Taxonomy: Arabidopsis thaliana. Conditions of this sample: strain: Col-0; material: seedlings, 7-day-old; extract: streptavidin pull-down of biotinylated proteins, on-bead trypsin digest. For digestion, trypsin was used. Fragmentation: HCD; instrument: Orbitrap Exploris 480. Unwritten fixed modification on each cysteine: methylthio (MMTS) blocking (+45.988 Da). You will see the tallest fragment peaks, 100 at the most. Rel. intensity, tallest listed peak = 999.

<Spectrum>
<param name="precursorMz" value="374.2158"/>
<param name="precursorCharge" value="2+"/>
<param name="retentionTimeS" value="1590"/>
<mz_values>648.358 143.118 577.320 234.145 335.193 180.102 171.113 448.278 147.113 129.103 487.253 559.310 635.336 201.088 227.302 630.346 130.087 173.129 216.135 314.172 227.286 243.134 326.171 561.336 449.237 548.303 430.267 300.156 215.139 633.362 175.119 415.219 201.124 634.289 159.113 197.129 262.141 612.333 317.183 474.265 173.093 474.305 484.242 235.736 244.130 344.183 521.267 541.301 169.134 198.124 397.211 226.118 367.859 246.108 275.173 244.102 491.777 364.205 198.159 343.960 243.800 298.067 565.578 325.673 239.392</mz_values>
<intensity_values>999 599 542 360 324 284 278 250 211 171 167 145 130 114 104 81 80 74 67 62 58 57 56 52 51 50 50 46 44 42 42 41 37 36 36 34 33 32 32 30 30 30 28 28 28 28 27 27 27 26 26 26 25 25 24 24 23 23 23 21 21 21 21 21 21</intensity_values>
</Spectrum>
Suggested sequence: VAELTSK (confident)
Molecular formula: C32H58N8O12
Theoretical neutral mass: 746.4174 Da
Matched intensity: 72%
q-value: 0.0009
Measured neutral mass: 746.417 Da
Order taken from the database: none
Fragment assignments: 129.103 [y1-H2O]; 130.087 [y1-NH3]; 143.118 [a2]; 147.113 [y1]; 171.113 [b2]; 173.093 [internal AE-CO]; 197.129 [internal LT-H2O]; 201.088 [internal AE]; 215.139 [internal LT]; 216.135 [y2-H2O]; 234.145 [y2]; 243.134 [internal EL]; 300.156 [b3]; 314.172 [internal AEL]; 317.183 [y3-H2O]; 326.171 [internal ELT-H2O]; 335.193 [y3]; 344.183 [internal ELT]; 415.219 [internal AELT]; 430.267 [y4-H2O]; 448.278 [y4]; 559.310 [y5-H2O]; 577.320 [y5]; 630.346 [y6-H2O]; 648.358 [y6]